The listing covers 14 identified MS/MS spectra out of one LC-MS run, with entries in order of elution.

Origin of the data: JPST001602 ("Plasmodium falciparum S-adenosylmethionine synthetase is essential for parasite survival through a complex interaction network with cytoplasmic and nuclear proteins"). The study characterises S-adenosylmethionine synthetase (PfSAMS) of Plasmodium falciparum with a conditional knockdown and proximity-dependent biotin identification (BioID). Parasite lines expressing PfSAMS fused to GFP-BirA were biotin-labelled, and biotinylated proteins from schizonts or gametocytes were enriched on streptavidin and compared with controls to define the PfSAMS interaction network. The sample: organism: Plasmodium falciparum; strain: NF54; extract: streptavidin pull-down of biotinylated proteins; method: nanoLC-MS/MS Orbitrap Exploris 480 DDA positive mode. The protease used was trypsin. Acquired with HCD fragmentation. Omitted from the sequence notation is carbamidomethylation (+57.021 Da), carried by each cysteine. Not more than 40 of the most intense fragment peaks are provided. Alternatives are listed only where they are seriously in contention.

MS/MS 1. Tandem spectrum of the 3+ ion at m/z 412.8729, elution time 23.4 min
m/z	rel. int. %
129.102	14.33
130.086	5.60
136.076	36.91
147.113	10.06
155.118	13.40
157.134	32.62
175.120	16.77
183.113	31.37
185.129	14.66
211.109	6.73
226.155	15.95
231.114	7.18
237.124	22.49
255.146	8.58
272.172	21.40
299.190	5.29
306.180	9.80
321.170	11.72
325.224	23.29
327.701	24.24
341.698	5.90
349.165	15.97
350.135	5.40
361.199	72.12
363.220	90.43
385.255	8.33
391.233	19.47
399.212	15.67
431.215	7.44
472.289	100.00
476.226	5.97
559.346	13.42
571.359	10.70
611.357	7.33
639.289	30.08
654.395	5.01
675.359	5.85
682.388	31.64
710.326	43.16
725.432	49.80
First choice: EFVGEYISHR
Reliability: fairly high
Monoisotopic mass: 1235.5935 Da
Bond coverage: 4 of 9
Precursor neutral mass: 1235.597 Da
Assigned peaks:
y1 +R: 175.12
y3 +SH: 399.21
y5 +YI: 675.36
y7(2+) +GE: 431.22
imm(Y): 136.08

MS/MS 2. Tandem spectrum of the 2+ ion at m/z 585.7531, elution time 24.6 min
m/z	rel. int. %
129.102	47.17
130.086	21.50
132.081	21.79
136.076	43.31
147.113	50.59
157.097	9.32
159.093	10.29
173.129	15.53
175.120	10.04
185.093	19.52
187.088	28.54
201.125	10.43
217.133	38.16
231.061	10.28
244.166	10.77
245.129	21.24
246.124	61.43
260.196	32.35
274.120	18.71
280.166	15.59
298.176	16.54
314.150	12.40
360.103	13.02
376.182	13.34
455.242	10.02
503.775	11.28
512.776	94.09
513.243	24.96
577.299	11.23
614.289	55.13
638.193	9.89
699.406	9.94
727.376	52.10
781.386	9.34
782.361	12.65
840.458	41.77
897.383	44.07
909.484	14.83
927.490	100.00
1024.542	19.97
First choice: SWDDEYDIK
Reliability: high
Monoisotopic mass: 1169.4877 Da
Bond coverage: 4 of 8
Precursor neutral mass: 1169.492 Da
Assigned peaks:
y1 +K: 147.11
y2 +I: 260.20
y6: 782.36
y7 +D: 897.38
b2 +SW: 274.12
y1-18: 129.10
y1-17: 130.09
a2: 246.12
internal DDE: 360.10
imm(Y): 136.08
imm(W): 159.09

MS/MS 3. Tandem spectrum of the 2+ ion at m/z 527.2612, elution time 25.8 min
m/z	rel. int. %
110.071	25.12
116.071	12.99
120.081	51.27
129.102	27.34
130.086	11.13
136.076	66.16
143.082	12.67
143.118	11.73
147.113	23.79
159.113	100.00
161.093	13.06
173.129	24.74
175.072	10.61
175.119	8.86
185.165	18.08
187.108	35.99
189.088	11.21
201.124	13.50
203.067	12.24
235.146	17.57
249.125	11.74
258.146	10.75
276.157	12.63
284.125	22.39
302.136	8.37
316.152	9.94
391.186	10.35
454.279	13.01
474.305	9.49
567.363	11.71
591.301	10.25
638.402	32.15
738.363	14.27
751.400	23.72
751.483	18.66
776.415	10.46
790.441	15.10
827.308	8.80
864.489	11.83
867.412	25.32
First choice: SVEFSLDEK
Reliability: high
Monoisotopic mass: 1052.5026 Da
Bond coverage: 6 of 8
Precursor neutral mass: 1052.508 Da
Assigned peaks:
y1 +K: 147.11
y2 +E: 276.16
y3 +D: 391.19
y5 +SL: 591.30
y6 +F: 738.36
y7 +E: 867.41
b2 +SV: 187.11
b3 +E: 316.15
y1-18: 129.10
y1-17: 130.09
y2-18: 258.15
a2: 159.11
imm(F): 120.08

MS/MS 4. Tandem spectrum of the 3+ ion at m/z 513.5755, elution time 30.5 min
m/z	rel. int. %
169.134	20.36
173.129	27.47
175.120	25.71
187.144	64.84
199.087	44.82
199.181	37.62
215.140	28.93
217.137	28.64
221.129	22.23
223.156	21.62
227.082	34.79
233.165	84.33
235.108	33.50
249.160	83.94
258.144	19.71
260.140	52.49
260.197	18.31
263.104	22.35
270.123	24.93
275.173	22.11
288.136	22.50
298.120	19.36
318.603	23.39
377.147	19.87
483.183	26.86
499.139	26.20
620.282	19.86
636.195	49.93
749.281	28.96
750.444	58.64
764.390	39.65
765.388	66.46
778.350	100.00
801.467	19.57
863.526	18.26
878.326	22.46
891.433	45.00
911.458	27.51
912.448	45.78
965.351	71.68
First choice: FDFTHISAGDCLR
Reliability: fairly high
Monoisotopic mass: 1537.6984 Da
Bond coverage: 5 of 12
Precursor neutral mass: 1537.705 Da
Assigned peaks:
y1 +R: 175.12
y5: 620.28
y7 +SA: 778.35
y8 +I: 891.43
b2 +FD: 263.10
a2: 235.11

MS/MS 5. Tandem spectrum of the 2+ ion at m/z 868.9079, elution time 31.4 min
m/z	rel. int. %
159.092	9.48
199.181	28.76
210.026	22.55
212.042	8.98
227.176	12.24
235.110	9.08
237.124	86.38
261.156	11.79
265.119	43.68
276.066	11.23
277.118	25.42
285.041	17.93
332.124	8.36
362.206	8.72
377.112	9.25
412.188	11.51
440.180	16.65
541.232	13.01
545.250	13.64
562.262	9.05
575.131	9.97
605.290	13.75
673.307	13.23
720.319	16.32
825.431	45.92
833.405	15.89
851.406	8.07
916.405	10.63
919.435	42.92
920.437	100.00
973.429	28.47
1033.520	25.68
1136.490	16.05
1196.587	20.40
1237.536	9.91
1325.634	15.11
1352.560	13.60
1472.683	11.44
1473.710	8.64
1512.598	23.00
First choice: TYFEYISIDNETNK
Reliability: high
Monoisotopic mass: 1735.7941 Da
Bond coverage: 10 of 13
Precursor neutral mass: 1735.801 Da
Assigned peaks:
y2 +NK: 261.16
y3 +T: 362.21
y5 +NE: 605.29
y6 +D: 720.32
y7 +I: 833.41
y8 +S: 920.44
y9 +I: 1033.52
y10 +Y: 1196.59
y11 +E: 1325.63
y12 +F: 1472.68
b2 +TY: 265.12
b3 +F: 412.19
b4 +E: 541.23
a2: 237.12
internal FE: 277.12
internal YFE: 440.18

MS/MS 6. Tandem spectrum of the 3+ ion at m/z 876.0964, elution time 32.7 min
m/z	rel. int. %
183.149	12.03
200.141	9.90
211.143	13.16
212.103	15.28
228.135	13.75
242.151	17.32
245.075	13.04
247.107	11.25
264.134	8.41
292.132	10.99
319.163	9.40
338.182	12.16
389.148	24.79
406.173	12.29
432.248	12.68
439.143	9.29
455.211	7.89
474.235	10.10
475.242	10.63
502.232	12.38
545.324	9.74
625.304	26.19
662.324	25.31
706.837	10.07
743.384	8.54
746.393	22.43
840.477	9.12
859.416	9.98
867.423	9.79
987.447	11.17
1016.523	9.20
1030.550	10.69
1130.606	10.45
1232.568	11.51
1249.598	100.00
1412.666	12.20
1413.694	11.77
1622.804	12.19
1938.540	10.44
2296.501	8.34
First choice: QYNIQIDEPLYPNYEGTIHYR
Reliability: fairly high
Monoisotopic mass: 2625.2500 Da
Bond coverage: 8 of 20
Precursor neutral mass: 2625.267 Da
Assigned peaks:
y2 +YR: 338.18
y3 +H: 475.24
y6 +GTI: 746.39
y10: 1249.60
y10(2+): 625.30
y11 +Y: 1412.67
y11(2+): 706.84
y13 +PL: 1622.80
b2 +QY: 292.13
b3 +N: 406.17
y10-17: 1232.57
y14-18(2+): 867.42
b3-17: 389.15
b4-17: 502.23
b6-17: 743.38
b8-17: 987.45
a2: 264.13
internal PL-28: 183.15
internal NI-28: 200.14
internal PL: 211.14
internal PN: 212.10
internal NI: 228.14
internal IQ: 242.15
internal DE: 245.08

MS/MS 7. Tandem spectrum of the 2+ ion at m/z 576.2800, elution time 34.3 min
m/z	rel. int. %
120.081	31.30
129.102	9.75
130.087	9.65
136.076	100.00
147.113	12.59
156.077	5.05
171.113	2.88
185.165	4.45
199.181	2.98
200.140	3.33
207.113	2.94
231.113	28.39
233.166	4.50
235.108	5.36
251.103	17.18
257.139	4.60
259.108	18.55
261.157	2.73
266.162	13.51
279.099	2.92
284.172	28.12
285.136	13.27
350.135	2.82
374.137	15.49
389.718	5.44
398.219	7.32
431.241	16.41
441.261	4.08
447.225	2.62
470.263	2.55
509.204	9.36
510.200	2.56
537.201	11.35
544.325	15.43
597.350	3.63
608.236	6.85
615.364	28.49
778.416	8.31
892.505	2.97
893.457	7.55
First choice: (pyro)-QFDYALFHK
Reliability: high
Monoisotopic mass: 1150.5447 Da
Bond coverage: 7 of 8
Precursor neutral mass: 1150.545 Da
Assigned peaks:
y1 +K: 147.11
y2 +H: 284.17
y3 +F: 431.24
y4 +L: 544.33
y5 +A: 615.36
y6(2+) +Y: 389.72
y7 +D: 893.46
y7(2+): 447.23
b2 +(pyro)-QF: 259.11
b3 +D: 374.14
b4 +Y: 537.20
b5 +A: 608.24
y1-18: 129.10
y1-17: 130.09
y2-18: 266.16
a2: 231.11
a4: 509.20
internal YA-28: 207.11
internal YA: 235.11
internal DY-28: 251.10
internal FH-28: 257.14
internal DY: 279.10
internal FH: 285.14
internal DYA: 350.14
internal LFH: 398.22
imm(F): 120.08
imm(Y): 136.08

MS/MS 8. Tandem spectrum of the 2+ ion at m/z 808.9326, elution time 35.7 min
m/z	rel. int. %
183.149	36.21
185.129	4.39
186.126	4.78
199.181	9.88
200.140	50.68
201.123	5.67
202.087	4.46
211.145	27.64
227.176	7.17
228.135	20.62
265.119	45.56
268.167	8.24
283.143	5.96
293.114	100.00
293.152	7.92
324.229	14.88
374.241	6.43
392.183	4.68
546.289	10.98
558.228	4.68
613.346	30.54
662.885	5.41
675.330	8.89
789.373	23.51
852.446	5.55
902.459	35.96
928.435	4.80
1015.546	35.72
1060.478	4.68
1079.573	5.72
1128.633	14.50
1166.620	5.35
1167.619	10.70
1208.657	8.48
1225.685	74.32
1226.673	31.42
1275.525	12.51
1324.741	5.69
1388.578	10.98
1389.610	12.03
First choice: YEVPLLLNEGDNIK
Reliability: high
Monoisotopic mass: 1615.8457 Da
Bond coverage: 9 of 13
Precursor neutral mass: 1615.851 Da
Assigned peaks:
y3 +NIK: 374.24
y5 +GD: 546.29
y6 +E: 675.33
y7 +N: 789.37
y8 +L: 902.46
y9 +L: 1015.55
y10 +L: 1128.63
y11 +P: 1225.69
y11(2+): 613.35
y12 +V: 1324.74
y12(2+): 662.89
b2 +YE: 293.11
b3 +V: 392.18
y11-17: 1208.66
a2: 265.12
internal PL-28: 183.15
internal LL-28: 199.18
internal LN-28: 200.14
internal PL: 211.15
internal LL: 227.18
internal LN: 228.14
internal PLL: 324.23

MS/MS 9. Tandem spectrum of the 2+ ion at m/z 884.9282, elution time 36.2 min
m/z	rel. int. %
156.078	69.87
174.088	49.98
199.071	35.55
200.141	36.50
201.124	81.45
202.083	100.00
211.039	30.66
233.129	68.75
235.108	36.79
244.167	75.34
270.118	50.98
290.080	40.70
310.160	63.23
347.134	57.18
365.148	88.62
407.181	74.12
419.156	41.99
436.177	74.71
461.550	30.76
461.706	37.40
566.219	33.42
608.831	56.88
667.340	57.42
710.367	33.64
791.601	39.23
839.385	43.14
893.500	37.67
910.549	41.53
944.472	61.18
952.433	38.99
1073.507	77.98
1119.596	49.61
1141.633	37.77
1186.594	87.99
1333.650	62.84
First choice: NSYAFIEFSTYEVAK
Reliability: high
Monoisotopic mass: 1767.8356 Da
Bond coverage: 7 of 14
Precursor neutral mass: 1767.842 Da
Assigned peaks:
y6: 710.37
y8 +FS: 944.47
y9 +E: 1073.51
y10 +I: 1186.59
y11 +F: 1333.65
y11(2+): 667.34
b2 +NS: 202.08
b3 +Y: 365.15
b4 +A: 436.18
y2-17: 201.12
b3-18: 347.13
b4-17: 419.16
b5-17: 566.22
a2: 174.09
internal YA: 235.11

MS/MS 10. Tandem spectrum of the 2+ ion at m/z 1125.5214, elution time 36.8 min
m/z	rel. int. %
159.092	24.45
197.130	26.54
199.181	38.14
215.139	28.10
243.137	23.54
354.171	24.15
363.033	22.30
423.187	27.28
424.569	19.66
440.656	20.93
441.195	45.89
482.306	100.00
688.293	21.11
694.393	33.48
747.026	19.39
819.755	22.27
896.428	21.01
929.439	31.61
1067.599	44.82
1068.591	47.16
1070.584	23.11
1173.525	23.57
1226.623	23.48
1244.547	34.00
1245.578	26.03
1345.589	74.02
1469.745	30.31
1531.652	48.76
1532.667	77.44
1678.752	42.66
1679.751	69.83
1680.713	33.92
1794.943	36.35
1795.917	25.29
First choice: EIESLFWTAEDYNFDKDK
Reliability: fairly high
Monoisotopic mass: 2249.0164 Da
Bond coverage: 8 of 17
Precursor neutral mass: 2249.028 Da
Assigned peaks:
y7: 929.44
y9 +ED: 1173.53
y10 +A: 1244.55
y11 +T: 1345.59
y12 +W: 1531.65
y13 +F: 1678.75
y14(2+) +L: 896.43
b2 +EI: 243.14
b3-18: 354.17
b4-18: 441.20
a2: 215.14
imm(W): 159.09
y12 M+1: 1532.67
y13 M+1: 1679.75

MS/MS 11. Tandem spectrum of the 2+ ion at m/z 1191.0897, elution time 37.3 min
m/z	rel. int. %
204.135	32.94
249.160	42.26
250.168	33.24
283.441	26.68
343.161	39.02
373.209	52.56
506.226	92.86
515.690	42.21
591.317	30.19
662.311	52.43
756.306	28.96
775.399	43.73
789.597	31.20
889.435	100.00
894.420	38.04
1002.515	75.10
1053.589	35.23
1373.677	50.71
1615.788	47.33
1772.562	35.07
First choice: YLNDLFNQEEIININNTEGK
Reliability: fairly high
Monoisotopic mass: 2380.1547 Da
Bond coverage: 8 of 19
Precursor neutral mass: 2380.165 Da
Assigned peaks:
y2 +GK: 204.14
y6: 662.31
y7 +I: 775.40
y8 +N: 889.44
y9 +I: 1002.52
y12 +EEI: 1373.68
y14 +NQ: 1615.79
b4: 506.23
a2: 249.16
internal LND: 343.16

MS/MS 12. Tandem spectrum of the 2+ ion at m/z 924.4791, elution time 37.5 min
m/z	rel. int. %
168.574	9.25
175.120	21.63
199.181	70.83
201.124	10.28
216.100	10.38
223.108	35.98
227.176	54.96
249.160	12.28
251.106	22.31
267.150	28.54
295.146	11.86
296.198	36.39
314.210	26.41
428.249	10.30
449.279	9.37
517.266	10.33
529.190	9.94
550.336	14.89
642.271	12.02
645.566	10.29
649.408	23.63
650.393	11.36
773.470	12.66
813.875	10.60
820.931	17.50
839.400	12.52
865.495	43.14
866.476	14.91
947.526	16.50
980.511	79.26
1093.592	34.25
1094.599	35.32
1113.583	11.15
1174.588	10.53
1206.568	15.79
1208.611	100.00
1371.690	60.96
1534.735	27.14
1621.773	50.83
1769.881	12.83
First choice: LLSYYDIDTDVVIYR
Reliability: high
Monoisotopic mass: 1846.9353 Da
Bond coverage: 10 of 14
Precursor neutral mass: 1846.944 Da
Assigned peaks:
y1 +R: 175.12
y4 +VIY: 550.34
y5 +V: 649.41
y7 +TD: 865.50
y8 +D: 980.51
y9 +I: 1093.59
y10 +D: 1208.61
y11 +Y: 1371.69
y12 +Y: 1534.74
y13 +S: 1621.77
b2 +LL: 227.18
b3 +S: 314.21
b3-18: 296.20
a2: 199.18
internal LS: 201.12
y9 M+1: 1094.60

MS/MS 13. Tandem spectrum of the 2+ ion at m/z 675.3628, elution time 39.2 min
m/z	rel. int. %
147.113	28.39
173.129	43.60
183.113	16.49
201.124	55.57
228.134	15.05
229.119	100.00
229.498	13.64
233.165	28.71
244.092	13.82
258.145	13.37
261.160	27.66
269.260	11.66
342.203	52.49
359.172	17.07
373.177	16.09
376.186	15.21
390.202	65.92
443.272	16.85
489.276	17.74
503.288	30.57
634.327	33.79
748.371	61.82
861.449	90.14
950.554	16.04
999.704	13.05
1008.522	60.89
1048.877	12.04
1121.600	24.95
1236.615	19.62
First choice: IDLFINMINEK
Reliability: high
Monoisotopic mass: 1348.7061 Da
Bond coverage: 9 of 10
Precursor neutral mass: 1348.711 Da
Assigned peaks:
y1 +K: 147.11
y3 +NE: 390.20
y4 +I: 503.29
y5 +M: 634.33
y6 +N: 748.37
y7 +I: 861.45
y8 +F: 1008.52
y9 +L: 1121.60
y10 +D: 1236.62
b2 +ID: 229.12
b3 +L: 342.20
b4 +F: 489.28
y2-18: 258.15
y3-17: 373.18
a2: 201.12
internal IN: 228.13
internal LF-28: 233.17
internal NE: 244.09
internal LF: 261.16
internal DLF: 376.19

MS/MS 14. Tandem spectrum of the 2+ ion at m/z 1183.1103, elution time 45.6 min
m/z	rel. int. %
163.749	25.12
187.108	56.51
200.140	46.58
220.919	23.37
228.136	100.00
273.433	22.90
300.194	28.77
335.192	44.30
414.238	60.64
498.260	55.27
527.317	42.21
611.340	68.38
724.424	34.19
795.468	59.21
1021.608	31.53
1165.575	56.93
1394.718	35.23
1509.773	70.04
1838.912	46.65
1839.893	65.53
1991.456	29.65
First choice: SVINIDDVDDEELLAILYTSK
Reliability: high
Monoisotopic mass: 2364.1948 Da
Bond coverage: 11 of 20
Precursor neutral mass: 2364.206 Da
Assigned peaks:
y3 +TSK: 335.19
y4 +Y: 498.26
y5 +L: 611.34
y6 +I: 724.42
y7 +A: 795.47
y12: 1394.72
y13 +D: 1509.77
y16 +DDV: 1838.91
b2 +SV: 187.11
b3 +I: 300.19
b4 +N: 414.24
b5 +I: 527.32
internal IN-28: 200.14
internal IN: 228.14